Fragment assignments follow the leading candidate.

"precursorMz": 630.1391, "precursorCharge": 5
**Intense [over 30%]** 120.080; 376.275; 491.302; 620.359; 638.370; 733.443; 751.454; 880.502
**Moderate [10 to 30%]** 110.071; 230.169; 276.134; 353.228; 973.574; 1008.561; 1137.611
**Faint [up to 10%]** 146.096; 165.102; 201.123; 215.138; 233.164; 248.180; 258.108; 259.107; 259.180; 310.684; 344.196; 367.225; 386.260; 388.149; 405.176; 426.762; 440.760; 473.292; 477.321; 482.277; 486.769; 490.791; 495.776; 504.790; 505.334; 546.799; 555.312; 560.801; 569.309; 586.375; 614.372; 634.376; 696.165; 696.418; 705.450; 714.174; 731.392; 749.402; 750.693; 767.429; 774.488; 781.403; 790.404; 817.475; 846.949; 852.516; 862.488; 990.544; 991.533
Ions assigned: {"376.275": "y_1", "477.321": "y_2", "774.488": "y_5", "790.404": "b_13-H2O++", "846.949": "b_14-H2O++", "110.071": "immonium H", "230.169": "cleaved tag"}
Best candidate: (+229.16)-GLQVVEHAC(+57.02)SVTSLMLGETMPSITK(+229.16)
Confidence: low
Precursor neutral mass: 3145.659 Da

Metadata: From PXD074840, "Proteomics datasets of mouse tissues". The sample material stems from Mus musculus. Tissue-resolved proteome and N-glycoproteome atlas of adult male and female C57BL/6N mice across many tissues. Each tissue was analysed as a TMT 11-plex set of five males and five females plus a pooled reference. Sample conditions: strain: C57BL/6N; sex: male and female mixed in TMT set. Protease: trypsin. How were the spectra acquired? On Orbitrap Exploris 240, using HCD.